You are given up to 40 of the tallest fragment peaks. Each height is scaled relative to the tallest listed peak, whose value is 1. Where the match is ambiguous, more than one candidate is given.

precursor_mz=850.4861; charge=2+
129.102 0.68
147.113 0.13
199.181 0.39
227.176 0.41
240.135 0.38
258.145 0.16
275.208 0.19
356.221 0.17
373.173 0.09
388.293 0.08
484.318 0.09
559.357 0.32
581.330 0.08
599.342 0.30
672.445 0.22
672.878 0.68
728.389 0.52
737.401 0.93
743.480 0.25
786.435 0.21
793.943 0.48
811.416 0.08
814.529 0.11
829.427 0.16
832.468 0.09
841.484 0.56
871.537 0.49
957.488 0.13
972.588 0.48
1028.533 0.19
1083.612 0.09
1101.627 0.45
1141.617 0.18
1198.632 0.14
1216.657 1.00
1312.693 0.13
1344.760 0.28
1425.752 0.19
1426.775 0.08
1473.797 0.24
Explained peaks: 147.113 [y(1)], 275.208 [y(2)], 388.293 [y(3)], 559.357 [y(5)], 672.445 [y(6)], 743.480 [y(7)], 814.529 [y(8)], 871.537 [y(9)], 972.588 [y(10)], 1101.627 [y(11)], 1216.657 [y(12)], 1344.760 [y(13)], 672.878 [y(13)^2], 1473.797 [y(14)], 737.401 [y(14)^2], 793.943 [y(15)^2], 227.176 [b(2)], 356.221 [b(3)], 484.318 [b(4)], 599.342 [b(5)], 728.389 [b(6)], 829.427 [b(7)], 957.488 [b(9)], 1028.533 [b(10)], 1141.617 [b(11)], 1198.632 [b(12)], 1312.693 [b(13)], 1425.752 [b(14)], 129.102 [y(1)-H2O], 1083.612 [y(11)-H2O], 581.330 [b(5)-H2O], 811.416 [b(7)-H2O], 199.181 [a(2)], 841.484 [p-H2O^2], 240.135 [EK-H2O internal], 258.145 [EK internal], 373.173 [EKD internal]
Sequences that fit:
  ILEKDETGAALGNLKK (prob. 0.99)
Formula: C74H130N20O25
Calculated mass: 1698.9516 Da
Precursor mass error: +3.6 ppm
Explained intensity: 97%
Protein: Phenylalanine--tRNA ligase alpha subunit (pheS, Q6LX56)
Location: 98-113
Species: Methanococcus maripaludis
Observed mass: 1698.958 Da
Stretches of unproven order: none

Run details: The study covers Nitratidesulfovibrio vulgaris str. Hildenborough and Methanococcus maripaludis S2. The sample: treatment: monoculture; material: whole cells; medium: CCMA medium, anaerobic, 37 °C; time: stationary phase. Digested with trypsin. Mass spectrometer: Orbitrap Exploris 480. Fragmentation method: HCD.